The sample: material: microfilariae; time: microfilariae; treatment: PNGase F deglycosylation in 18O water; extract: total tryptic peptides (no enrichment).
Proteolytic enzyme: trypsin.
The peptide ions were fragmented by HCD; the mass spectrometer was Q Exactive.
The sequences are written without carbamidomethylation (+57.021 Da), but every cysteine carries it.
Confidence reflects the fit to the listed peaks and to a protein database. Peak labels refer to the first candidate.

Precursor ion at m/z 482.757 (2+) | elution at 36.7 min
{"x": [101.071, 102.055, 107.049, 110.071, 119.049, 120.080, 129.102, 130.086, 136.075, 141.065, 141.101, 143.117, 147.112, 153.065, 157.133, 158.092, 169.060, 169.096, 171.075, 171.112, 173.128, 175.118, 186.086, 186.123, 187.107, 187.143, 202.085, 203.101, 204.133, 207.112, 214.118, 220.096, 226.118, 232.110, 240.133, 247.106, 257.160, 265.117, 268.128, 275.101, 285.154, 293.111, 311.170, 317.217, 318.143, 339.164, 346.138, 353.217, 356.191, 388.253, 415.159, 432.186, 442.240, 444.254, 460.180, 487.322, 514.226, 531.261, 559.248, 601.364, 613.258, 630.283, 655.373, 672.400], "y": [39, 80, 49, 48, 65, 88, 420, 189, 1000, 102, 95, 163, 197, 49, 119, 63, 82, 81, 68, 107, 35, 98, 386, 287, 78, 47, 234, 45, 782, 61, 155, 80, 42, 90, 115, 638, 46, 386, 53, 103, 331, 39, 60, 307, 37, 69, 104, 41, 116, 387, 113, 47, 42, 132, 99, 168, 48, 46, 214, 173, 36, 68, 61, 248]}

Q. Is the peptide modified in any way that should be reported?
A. None to report.

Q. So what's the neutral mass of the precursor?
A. That works out to 963.499 Da: (m/z − 1.00728) × 2.

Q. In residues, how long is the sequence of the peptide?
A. Peptide length = 9 residues.

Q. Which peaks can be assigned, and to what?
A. 147.11 -> y1, 204.13 -> y2, 317.22 -> y3, 388.25 -> y4, 487.32 -> y5, 601.36 -> y6, 672.40 -> y7, 293.11 -> b2, 129.10 -> y1-H2O, 130.09 -> y1-NH3, 186.12 -> y2-H2O, 187.11 -> y2-NH3, 655.37 -> y7-NH3, 275.10 -> b2-H2O, 346.14 -> b3-H2O, 460.18 -> b4-H2O, 559.25 -> b5-H2O, 630.28 -> b6-H2O, 102.06 -> a1, 265.12 -> a2, 143.12 -> int(VA-CO), 158.09 -> int(AN-CO), 171.11 -> int(VA), 186.09 -> int(AN), 214.12 -> int(NV), 285.15 -> int(ANV), 356.19 -> int(ANVA), 136.08 -> immonium Y

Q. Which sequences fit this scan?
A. EYANVAIGK (near certain, 99%)

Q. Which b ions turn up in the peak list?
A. b2.

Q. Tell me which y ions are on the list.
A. y1, y2, y3, y4, y5, y6 and y7.

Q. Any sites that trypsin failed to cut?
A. No missed sites.

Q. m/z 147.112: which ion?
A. At m/z 147.112 the ion is y1, which denotes the last residue (K), charge 1+.